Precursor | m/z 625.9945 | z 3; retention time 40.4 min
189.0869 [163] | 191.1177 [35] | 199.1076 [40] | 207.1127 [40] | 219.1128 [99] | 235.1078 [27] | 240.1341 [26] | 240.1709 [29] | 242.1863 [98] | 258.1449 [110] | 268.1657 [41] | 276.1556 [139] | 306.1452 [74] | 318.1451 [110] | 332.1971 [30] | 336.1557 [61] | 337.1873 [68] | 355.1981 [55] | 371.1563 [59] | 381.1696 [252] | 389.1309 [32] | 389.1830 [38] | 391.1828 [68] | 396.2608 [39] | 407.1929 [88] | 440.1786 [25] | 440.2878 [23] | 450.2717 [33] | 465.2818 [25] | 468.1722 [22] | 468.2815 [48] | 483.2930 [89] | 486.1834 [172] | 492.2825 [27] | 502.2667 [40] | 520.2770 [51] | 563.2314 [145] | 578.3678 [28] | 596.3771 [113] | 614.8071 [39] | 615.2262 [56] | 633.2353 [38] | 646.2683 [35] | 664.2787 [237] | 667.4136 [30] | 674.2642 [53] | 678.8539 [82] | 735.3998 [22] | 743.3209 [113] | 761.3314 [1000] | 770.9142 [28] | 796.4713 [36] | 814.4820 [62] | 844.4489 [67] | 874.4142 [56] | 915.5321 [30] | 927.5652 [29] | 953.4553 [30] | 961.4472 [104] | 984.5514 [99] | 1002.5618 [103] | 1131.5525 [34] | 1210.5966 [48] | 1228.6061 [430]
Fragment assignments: 761.33 (y7); 1228.61 (y12); 381.17 (y7²⁺); 664.28 (y6); 486.18 (internal PTGDD); 189.09 (b2); 563.23 (y5); 276.16 (y2); 743.32 (y7-H2O); 258.14 (y2-H2O); 318.15 (b3-H2O); 961.45 (y9); 1002.56 (b10); 219.11 (internal FA); 984.55 (b10-H2O); 242.19 (internal LK); 407.19 (b4); 678.85 (y13²⁺); 306.15 (internal SFA); 391.18 (y3); 844.45 (y16²⁺); 336.16 (b3); 371.16 (internal PTGD); 615.23 (internal PTGDDE); 874.41 (y8); 355.20 (internal PGIS); 520.28 (b5); 468.28 (internal PGISL); 1210.60 (y12-H2O); 268.17 (internal PGI); 207.11 (internal SF-CO); 502.27 (b5-H2O); 199.11 (internal PT); 396.26 (internal LKPG); 614.81 (y12²⁺); 389.18 (b4-H2O); 191.12 (internal FA-CO); 646.27 (y6-H2O); 1131.55 (y11); 389.13 (internal TGDD); 332.20 (internal FAL); 915.53 (b9); 770.91 (y15²⁺); 492.28 (a5); 235.11 (internal SF); 735.40 (y14²⁺)
Likeliest peptide: TSFALKPGISLPTGDDEK 0.99
Modified residues: none
Calculated monoisotopic mass: 1874.9626 Da
Precursor mass error: -0.5 ppm
Explained intensity: 86%
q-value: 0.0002
Taxon: Chlorobaculum tepidum
Residues the ladder does not order: T1-S2, G8-I9, G14-D15, E17-K18

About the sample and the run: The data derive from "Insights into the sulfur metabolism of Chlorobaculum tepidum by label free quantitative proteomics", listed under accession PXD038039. The sample comes from Chlorobaculum tepidum TLS. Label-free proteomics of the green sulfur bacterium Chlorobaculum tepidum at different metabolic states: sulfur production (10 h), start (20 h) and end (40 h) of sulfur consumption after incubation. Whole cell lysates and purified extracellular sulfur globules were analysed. Sample details: material: extracellular sulfur globules; time: 20 hours post incubation. The digest was prepared with trypsin. Peptide fragmentation: HCD.